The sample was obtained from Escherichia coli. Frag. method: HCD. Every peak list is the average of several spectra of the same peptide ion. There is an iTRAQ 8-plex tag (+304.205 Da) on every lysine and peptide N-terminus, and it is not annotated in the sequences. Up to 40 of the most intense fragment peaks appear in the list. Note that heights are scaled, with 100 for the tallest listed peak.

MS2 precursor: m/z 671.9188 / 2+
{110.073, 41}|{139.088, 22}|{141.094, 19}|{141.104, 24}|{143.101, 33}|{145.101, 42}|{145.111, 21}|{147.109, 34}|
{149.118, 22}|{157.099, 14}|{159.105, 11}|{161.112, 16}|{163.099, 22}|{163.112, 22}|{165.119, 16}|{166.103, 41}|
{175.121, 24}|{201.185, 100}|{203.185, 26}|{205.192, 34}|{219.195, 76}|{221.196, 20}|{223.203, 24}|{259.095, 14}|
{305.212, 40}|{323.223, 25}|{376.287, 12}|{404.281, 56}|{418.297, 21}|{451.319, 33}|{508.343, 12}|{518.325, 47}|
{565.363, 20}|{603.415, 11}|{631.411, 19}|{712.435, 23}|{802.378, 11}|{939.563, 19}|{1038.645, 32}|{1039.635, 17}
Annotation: {"451.32": "y1", "508.34": "y2", "565.36": "y3", "712.44": "y4", "939.56": "y6", "404.28": "b1", "518.33": "b2", "631.41": "b3", "376.29": "a1", "603.42": "a3", "305.21": "tag ion"}
Suggested sequence: VNIFGGK - 0.99
PTMs: only the fixed ones | Calculated monoisotopic mass: 1341.8230 Da | From protein: Glycogen phosphorylase (glgP, P0AC86) | Residues: 584-590 | Protein's organism: Escherichia coli | Stretches of unproven order: none